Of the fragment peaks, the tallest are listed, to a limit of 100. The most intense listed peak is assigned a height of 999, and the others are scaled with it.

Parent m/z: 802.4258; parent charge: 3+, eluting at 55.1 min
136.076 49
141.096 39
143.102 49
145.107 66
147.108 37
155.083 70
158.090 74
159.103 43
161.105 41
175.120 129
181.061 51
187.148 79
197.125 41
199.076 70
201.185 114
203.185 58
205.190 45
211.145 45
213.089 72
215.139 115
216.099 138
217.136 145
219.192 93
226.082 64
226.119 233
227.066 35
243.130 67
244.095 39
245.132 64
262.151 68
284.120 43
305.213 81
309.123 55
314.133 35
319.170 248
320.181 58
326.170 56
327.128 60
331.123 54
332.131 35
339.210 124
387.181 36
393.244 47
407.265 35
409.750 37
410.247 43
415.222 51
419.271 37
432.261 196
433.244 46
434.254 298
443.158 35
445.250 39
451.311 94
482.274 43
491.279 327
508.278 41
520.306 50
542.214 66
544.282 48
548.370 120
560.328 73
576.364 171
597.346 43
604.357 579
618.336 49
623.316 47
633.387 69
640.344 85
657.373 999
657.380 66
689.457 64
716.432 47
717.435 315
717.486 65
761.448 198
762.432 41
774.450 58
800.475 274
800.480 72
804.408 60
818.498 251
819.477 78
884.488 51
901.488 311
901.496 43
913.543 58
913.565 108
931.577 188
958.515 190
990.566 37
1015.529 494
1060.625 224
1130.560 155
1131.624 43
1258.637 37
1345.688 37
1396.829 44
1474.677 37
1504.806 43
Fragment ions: y1 +R at 175.120 | y2 +S at 262.151 | y3 +G at 319.170 | y4 +L at 432.261 | y6 +PQ at 657.373 | y8 +PF at 901.488 | y9 +G at 958.515 | y10 +G at 1015.529 | y10++ at 508.278 | y11 +D at 1130.560 | y12 +Q at 1258.637 | y14 +ES at 1474.677 | b1 +[iTRAQ8plex]-E at 434.254 | b2 +G at 491.279 | b3 +I at 604.357 | b4 +I at 717.435 | b5 +T at 818.498 | b6 +I at 931.577 | b7 +E at 1060.625 | b12 at 1504.806 | y1-NH3 at 158.090 | y4-NH3 at 415.222 | y6-NH3 at 640.344 | y6-H2O++ at 320.181 | b5-H2O at 800.480 | b6-H2O at 913.565 | a3 at 576.364 | internal-GP at 155.083 | internal-IT at 215.139 | internal-SQ at 216.099 | internal-PQ at 226.119 | internal-QD at 244.095 | internal-SQD at 331.123 | whole tag at 305.213
Assignment: [iTRAQ8plex]-EGIITIESQDGGPFPQLGSR (99%)
Mods: an iTRAQ 8-plex tag on the N-terminus
Elemental formula: C98[13C]7H169N28[15N]O35
Backbone bonds with an ion: 17 of 19
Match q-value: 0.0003
Organism: Homo sapiens
Measured neutral mass: 2404.256 Da

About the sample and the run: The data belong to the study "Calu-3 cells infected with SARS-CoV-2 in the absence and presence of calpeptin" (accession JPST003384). Sample from Homo sapiens. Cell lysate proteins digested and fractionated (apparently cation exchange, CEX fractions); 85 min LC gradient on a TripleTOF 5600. The sample: strain: Calu-3; material: cells. Digestion: trypsin. Source instrument: TripleTOF 5600.